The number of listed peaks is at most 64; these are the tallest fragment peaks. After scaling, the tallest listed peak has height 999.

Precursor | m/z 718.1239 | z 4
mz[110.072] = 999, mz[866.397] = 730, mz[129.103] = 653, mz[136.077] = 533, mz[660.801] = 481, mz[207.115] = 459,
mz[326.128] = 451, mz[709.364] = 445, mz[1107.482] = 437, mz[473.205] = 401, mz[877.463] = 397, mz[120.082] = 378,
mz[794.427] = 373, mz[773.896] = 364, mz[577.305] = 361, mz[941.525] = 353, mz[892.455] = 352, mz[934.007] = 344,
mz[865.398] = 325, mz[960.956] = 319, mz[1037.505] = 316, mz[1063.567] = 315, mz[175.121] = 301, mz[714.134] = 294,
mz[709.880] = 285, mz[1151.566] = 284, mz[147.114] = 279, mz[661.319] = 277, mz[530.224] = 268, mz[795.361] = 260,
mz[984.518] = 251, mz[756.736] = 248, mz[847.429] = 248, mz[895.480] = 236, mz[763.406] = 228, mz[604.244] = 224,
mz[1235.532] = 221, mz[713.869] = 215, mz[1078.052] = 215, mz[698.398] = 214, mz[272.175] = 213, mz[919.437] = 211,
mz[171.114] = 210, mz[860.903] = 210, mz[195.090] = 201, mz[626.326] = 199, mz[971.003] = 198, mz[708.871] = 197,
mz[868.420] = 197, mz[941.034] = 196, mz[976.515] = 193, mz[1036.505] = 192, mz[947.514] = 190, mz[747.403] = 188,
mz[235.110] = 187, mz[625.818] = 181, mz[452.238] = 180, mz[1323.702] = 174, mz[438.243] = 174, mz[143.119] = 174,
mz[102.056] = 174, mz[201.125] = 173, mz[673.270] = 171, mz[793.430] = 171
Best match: HGSGLTNVHGSTGDLIFLGMKTEELQK
Estimated confidence: fairly high, 90%
Formula: C124H201N35O41S | Monoisotopic mass: 2868.4440 Da | Error: +7.8 ppm | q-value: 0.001 | Organism: Acididesulfobacillus acetoxydans | Observed mass: 2868.466 Da | Order taken from the database: H1-G2, S3-L5, T6-D14, G19-M20, T22-Q26
Fragment annotation: E immonium 102.056, H immonium 110.072, F immonium 120.082, y1-H2O 129.103, y1 147.114, b2 195.090, y7++ 438.243, b5 452.238, b14++ 660.801, y12-H2O++ 709.880, precursor-NH3++++ 713.869, y6 747.403, b16++ 773.896, b17++ 847.429, y25+++ 892.455, y9 1063.567, y11 1323.702

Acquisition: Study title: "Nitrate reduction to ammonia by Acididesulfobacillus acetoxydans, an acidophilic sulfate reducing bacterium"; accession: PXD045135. Taxon: Acididesulfobacillus acetoxydans. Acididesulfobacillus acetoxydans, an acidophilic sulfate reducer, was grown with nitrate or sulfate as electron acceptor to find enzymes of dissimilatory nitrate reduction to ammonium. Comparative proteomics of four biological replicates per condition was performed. Recorded for this sample: strain: DSM 29876; material: cells; medium: anoxic basal medium with glycerol and yeast extract; time: mid-exponential phase; treatment: nitrate as electron acceptor (20 mM nitrate). Proteins were digested with trypsin. Acquisition details: instrument Orbitrap Exploris 480, fragmentation HCD.